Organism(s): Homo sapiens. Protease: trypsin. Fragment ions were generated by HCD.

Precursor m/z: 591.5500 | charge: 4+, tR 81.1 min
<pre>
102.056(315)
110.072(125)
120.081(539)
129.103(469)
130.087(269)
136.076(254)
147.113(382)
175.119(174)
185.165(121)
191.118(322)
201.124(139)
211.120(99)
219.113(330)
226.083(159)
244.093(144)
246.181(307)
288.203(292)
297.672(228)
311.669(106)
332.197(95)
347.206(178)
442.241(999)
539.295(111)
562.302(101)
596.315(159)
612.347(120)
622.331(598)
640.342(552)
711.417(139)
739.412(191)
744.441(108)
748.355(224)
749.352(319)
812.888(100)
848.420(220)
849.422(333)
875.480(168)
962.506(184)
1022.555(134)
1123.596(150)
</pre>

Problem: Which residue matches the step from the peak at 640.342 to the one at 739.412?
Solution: A difference of 99.070 is observed; it matches valine (V), residue mass 99.068.

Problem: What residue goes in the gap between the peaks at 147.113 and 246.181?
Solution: They sit 99.068 apart, and that matches valine (V) (residue mass 99.068).

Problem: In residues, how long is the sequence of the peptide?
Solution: 20 residues in total.

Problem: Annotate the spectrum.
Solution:
* 442.241 = b(4)+
* 622.331 = b(6)-H2O+
* 640.342 = b(6)+
* 120.081 = F immonium
* 129.103 = y(1)-H2O+
* 147.113 = y(1)+
* 102.056 = E immonium
* 246.181 = y(2)+
* 130.087 = y(1)-NH3+
* 739.412 = b(7)+
* 875.480 = y(7)+
* 226.083 = int(EN-H2O)
* 1123.596 = y(9)+
* 244.093 = int(EN)
* 201.124 = int(TV)
* 711.417 = a(7)+
* 1022.555 = y(8)+
* 612.347 = a(6)+
* 539.295 = b(5)+
* 744.441 = y(6)+
* 311.669 = b(6)-H2O++
* 562.302 = y(9)++
* 812.888 = y(13)++
* 211.120 = b(2)-NH3+

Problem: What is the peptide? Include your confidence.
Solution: ARVDPTVENEETFMNRVEVK, 0.99

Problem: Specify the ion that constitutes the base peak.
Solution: m/z 442.241 corresponds to b(4)+, i.e. the first 4 residues (ARVD), charge 1+.

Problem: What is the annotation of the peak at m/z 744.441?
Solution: Assignment for m/z 744.441: y(6)+, i.e. the last 6 residues (NRVEVK), charge 1+.

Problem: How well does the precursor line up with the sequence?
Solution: We calculate m/z 591.5470, so the error is +5.1 ppm.